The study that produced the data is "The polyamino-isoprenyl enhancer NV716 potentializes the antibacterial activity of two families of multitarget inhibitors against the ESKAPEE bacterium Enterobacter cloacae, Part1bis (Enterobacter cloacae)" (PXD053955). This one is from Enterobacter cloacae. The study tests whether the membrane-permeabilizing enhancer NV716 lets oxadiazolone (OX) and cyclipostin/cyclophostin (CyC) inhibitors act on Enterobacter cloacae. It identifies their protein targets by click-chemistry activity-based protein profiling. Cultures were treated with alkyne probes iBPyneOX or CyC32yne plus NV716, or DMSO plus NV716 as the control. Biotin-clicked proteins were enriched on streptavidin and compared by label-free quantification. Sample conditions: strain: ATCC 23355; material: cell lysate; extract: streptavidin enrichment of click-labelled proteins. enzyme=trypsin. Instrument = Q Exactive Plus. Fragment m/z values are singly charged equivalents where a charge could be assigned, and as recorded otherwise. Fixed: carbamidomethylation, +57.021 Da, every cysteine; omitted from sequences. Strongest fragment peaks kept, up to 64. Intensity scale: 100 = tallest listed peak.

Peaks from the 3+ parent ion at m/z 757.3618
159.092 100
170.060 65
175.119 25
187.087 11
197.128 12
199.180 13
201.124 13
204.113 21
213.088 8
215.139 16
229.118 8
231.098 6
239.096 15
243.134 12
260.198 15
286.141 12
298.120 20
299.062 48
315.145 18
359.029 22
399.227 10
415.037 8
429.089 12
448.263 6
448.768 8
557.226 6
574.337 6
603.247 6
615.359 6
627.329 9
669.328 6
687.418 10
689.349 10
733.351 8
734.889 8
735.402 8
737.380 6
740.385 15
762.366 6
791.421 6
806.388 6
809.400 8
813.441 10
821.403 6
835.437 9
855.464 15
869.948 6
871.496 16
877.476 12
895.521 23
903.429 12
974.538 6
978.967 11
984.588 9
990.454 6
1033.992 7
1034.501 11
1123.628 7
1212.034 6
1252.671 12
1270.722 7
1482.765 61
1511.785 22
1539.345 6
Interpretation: WQDGDSVTEEDIHALAGWLK (90%)
Modifications: none | Chemical formula: C101H148N26O34 | Calculated monoisotopic mass: 2269.0651 Da | Precursor mass error: -0.7 ppm | Matched intensity: 33% | Bonds covered: 9 of 19 | Neutral mass: 2269.064 Da | Order taken from the database: W1-Q2, D3-S6, T8-E9, D11-I12, H13-A14, A16-W18, L19-K20
Identified fragments: 159.092 is immonium W; 260.198 is y2; 298.120 is b2-NH3; 315.145 is b2; 448.263 is y8++; 574.337 is y5; 687.418 is y6; 791.421 is y14++; 895.521 is y8; 1033.992 is y19-NH3++; 1034.501 is y19-NH3++ isotope; 1123.628 is y10; 1252.671 is y11; 1482.765 is y13